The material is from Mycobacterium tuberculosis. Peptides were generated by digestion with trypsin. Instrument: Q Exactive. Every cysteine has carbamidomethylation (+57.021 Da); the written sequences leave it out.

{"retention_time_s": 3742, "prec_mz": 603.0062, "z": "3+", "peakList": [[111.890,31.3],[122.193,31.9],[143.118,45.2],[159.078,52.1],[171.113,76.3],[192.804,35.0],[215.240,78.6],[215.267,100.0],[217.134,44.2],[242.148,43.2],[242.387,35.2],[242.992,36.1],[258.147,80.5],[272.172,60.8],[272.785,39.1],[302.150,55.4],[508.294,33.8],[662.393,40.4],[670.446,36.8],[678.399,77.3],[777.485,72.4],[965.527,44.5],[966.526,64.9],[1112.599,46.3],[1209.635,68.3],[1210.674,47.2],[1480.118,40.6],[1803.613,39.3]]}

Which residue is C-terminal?
Arginine, R.

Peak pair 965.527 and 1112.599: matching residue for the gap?
The spacing comes out at 147.072. That corresponds to phenylalanine (F), residue mass 147.068.

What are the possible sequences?
1. TGVAVAVPFGMVGLVHPR | 0.99

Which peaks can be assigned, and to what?
272.172 is y(2) | 508.294 is y(4) | 678.399 is y(6) | 777.485 is y(7) | 965.527 is y(9) | 1112.599 is y(10) | 1209.635 is y(11) | 159.078 is b(2) | 258.147 is b(3) | 242.148 is internal-AVA | 302.150 is internal-PFG